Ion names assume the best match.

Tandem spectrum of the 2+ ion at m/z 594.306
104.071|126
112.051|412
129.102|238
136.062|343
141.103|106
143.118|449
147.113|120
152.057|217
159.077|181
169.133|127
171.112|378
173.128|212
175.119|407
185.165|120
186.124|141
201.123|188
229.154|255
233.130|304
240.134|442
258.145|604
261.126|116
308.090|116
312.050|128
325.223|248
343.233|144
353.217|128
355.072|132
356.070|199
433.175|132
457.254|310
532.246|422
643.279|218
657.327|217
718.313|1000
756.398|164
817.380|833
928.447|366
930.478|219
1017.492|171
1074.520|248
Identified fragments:
  175.119 y1
  532.246 y4
  718.313 y5
  817.380 y6
  1017.492 y8
  1074.520 y9
  171.112 b2
  258.145 b3
  240.134 b3-18
  353.217 b4-18
  143.118 a2
  173.128 int SL-28
  201.123 int SL
Putative peptide: LGSLVE[Carbamidomethyl]NNER
Assignment confidence: 90%
Close rivals: none found
Modifications: carbamidomethylation on E6 | Formula: C48H82N16O19 | Calculated mass: 1186.5942 Da | Backbone bonds with an ion: 7 of 9 | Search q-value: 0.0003 | Precursor neutral mass: 1186.597 Da

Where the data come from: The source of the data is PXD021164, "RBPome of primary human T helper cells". Source species: Homo sapiens. Recorded for this sample: material: CD4+ T helper cells (TH0 culture); treatment: UV crosslinking; extract: oligo-dT RNA interactome capture eluate, RNase treated. Proteolytic enzyme: trypsin. These are HCD spectra acquired on Q Exactive HF.